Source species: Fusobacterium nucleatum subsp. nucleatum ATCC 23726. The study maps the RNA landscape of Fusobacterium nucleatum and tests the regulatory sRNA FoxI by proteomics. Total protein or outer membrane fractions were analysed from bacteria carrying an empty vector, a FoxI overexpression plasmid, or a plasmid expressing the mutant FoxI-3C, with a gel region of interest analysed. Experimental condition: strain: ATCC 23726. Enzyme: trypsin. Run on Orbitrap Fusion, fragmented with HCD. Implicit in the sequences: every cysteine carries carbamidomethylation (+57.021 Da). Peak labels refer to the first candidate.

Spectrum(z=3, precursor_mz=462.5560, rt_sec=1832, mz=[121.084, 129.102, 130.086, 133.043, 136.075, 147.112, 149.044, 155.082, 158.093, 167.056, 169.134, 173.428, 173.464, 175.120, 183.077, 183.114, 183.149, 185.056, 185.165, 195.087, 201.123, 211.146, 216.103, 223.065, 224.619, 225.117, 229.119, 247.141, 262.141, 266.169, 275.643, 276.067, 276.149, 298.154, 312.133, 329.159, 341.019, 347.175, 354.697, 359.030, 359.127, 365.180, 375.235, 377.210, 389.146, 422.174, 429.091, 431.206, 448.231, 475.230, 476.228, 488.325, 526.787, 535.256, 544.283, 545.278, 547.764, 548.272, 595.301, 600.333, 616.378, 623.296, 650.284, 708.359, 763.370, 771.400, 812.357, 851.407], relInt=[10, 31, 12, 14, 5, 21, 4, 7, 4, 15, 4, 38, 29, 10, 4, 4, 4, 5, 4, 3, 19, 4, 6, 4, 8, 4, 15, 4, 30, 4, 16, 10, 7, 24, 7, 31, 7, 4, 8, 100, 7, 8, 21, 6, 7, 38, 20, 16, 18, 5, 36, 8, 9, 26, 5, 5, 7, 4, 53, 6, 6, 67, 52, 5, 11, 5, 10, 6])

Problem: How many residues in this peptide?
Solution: It has 11 residues.

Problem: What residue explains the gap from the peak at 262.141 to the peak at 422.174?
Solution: gap=160.033; residue=cysteine (C) with carbamidomethylation; residue mass=160.031

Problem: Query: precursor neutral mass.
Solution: 1384.646 Da, calculated as (m/z − 1.00728) × 3.

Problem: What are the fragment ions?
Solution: 147.112 (y1) | 262.141 (y2) | 422.174 (y3) | 535.256 (y4) | 650.284 (y5) | 763.370 (y6) | 329.159 (b3) | 476.228 (b4) | 623.296 (b5) | 851.407 (b7) | 129.102 (y1-H2O) | 130.086 (y1-NH3) | 312.133 (b3-NH3) | 448.231 (a4) | 595.301 (a5) | 133.043 (C(cam) immonium)

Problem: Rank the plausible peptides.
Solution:
1) GRDFFLDLCDK (99%)

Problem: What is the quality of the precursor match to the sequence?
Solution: theoretical_mz=462.5555; error=+1.2 ppm.

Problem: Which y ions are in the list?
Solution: y1, y2, y3, y4, y5 and y6.